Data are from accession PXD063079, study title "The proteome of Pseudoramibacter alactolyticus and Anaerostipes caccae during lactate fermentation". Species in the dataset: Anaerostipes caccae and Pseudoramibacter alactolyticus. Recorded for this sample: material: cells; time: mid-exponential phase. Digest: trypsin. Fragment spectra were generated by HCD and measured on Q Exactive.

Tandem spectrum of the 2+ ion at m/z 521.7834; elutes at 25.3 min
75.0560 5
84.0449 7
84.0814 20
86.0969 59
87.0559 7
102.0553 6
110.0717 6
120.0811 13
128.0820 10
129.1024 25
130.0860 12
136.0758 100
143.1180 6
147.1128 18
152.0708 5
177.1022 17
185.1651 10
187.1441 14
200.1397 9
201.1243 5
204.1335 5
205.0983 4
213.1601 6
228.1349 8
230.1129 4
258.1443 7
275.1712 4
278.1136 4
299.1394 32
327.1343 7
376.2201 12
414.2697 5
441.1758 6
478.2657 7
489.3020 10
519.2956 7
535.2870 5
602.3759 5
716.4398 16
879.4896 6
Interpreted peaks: y(1) = 147.1128 | y(2) = 275.1712 | y(3) = 376.2201 | y(4) = 489.3020 | y(7) = 879.4896 | b(2) = 327.1343 | b(3) = 441.1758 | y(1)-H2O = 129.1024 | y(1)-NH3 = 130.0860 | y(2)-NH3 = 258.1443 | a(2) = 299.1394 | int. NI-CO = 200.1397 | int. NI = 228.1349 | int. TQ = 230.1129 | int. YN = 278.1136 | imm. Q-NH3 = 84.0449 | imm. K-NH3 = 84.0814 | imm. L/I = 86.0969 | imm. N = 87.0559 | imm. Y = 136.0758
Sequence: YYNIITQK, firm
Molecular formula: C49H75N11O14 | Backbone bonds with an ion: 7 of 7 | Protein match: CRISPR-associated protein, CT1132 family (ANACAC_00044, B0M917) | Residues: 304-311 | Taxon: Anaerostipes caccae | Neutral mass: 1041.552 Da